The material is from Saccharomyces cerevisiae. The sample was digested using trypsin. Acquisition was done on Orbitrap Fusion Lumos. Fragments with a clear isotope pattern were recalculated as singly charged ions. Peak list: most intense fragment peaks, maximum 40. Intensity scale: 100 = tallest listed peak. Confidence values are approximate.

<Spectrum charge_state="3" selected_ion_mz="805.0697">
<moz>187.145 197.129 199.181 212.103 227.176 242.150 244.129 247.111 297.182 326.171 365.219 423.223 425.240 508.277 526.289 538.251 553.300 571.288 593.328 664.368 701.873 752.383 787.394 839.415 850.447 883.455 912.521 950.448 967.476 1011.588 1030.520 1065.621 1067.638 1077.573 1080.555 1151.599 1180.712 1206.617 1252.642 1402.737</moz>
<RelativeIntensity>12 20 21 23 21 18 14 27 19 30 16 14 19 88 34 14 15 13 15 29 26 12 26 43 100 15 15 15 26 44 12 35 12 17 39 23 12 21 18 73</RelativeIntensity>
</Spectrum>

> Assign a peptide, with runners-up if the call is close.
{"DKNPSIDLFMTALQSTLDFEK": "almost certain"}

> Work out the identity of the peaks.
| m/z | ion |
|---|---|
| 244.129 | b2 |
| 326.171 | y5(2+) |
| 423.223 | y3 |
| 526.289 | internal PSIDL |
| 538.251 | y4 |
| 752.383 | y6 |
| 839.415 | y7 |
| 883.455 | b8 |
| 950.448 | y8-17 |
| 967.476 | y8 |
| 1030.520 | b9 |
| 1080.555 | y9 |
| 1151.599 | y10 |
| 1252.642 | y11 |

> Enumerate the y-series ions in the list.
y3, y4, y5, y6, y7, y8, y9, y10 and y11.